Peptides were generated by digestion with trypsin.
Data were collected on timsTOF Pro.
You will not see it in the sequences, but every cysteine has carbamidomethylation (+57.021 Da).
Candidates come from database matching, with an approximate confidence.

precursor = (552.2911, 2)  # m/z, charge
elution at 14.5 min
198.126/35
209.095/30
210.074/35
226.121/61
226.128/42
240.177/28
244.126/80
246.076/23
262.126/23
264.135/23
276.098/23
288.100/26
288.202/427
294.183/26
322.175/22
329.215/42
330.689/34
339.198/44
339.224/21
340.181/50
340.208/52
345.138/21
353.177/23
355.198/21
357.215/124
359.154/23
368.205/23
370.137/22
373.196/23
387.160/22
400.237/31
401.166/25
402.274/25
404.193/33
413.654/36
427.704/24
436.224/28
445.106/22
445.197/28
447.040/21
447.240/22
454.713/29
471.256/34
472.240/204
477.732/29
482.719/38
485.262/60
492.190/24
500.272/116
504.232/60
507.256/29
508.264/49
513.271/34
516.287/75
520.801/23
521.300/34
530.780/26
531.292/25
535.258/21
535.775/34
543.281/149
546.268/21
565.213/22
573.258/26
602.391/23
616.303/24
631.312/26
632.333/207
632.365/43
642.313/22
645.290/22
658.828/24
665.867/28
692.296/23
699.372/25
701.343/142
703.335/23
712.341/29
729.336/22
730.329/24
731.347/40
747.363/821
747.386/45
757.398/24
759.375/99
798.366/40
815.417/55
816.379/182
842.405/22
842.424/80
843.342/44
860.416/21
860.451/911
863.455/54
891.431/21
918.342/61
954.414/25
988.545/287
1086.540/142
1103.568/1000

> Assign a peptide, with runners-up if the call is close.
N(+0.98)KLDTQDIR
How sure: 99%
Other possibilities: none in contention

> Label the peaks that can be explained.
226.12 = b2-H2O; 244.13 = b2; 288.20 = y2; 329.22 = a3; 339.20 = b3-H2O; 340.18 = b3-NH3; 345.14 = int DTQ; 357.22 = b3; 472.24 = b4; 513.27 = y4-H2O; 531.29 = y4; 543.28 = prec-H2O 2+; 632.33 = y5; 701.34 = b6; 730.33 = y6-NH3; 747.36 = y6; 798.37 = b7-H2O; 816.38 = b7; 842.42 = y7-H2O; 860.45 = y7; 988.55 = y8; 1103.57 = prec